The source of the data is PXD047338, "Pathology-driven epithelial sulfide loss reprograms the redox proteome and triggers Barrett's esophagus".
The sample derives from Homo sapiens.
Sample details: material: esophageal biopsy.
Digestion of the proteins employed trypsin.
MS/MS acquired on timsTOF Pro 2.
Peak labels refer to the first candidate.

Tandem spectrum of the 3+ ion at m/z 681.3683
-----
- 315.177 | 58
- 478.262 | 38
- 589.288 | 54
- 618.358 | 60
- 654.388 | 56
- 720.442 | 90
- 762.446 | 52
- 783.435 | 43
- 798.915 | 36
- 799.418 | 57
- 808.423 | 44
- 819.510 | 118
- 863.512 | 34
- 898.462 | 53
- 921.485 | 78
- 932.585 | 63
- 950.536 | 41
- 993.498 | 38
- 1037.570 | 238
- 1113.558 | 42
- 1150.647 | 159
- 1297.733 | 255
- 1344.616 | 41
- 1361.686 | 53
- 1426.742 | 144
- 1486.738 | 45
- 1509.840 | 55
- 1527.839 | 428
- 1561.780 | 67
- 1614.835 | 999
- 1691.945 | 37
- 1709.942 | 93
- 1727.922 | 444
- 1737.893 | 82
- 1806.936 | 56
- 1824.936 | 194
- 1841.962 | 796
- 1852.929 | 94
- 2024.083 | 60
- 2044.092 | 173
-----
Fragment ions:
* 478.26 = y4+
* 863.51 = y7+ +TKR
* 950.54 = y8+ +S
* 1037.57 = y9+ +S
* 1150.65 = y10+ +I
* 1614.84 = y14+
* 1727.92 = y15+ +L
* 1841.96 = y16+ +N
* 921.49 = y16++
* 1824.94 = b16+
* 798.92 = y14-H2O++
* 1806.94 = b16-H2O+
* 799.42 = y14-H2O++ 13C
Call: SLNLSTEFISSTKRPYAK (almost certain, 99%)
PTMs: none
Calculated mass: 2041.0844 Da
Precursor mass error: -0.7 ppm
Intensity explained: 57%
Bonds covered: 9 of 17
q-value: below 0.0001
Order not shown by the fragments: S1-L2, S5-F8, T12-R14, P15-Y16, A17-K18